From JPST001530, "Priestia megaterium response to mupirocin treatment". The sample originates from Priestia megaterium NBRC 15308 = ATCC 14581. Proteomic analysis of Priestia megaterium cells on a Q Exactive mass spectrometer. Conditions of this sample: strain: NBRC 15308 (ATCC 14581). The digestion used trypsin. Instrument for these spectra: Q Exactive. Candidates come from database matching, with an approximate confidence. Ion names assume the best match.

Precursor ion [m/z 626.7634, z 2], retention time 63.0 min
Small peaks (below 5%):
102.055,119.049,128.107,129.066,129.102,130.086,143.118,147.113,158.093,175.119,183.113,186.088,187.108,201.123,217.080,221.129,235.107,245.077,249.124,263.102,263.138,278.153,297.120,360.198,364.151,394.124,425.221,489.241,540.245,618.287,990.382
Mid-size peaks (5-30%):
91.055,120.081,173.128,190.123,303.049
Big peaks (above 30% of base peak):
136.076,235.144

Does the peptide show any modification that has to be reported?
None to report.

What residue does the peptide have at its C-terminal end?
K, that is, lysine.

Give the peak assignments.
120.081: immonium F | 129.102: y1-H2O | 130.086: y1-NH3 | 136.076: immonium Y | 147.113: y1 | 235.107: int. DF-CO | 235.144: a2 | 263.102: int. DF | 263.138: b2 | 278.153: y2 | 394.124: int. DYD | 425.221: y3 | 540.245: y4 | 990.382: y8

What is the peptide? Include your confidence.
YVGDYDDFMK, probability 99%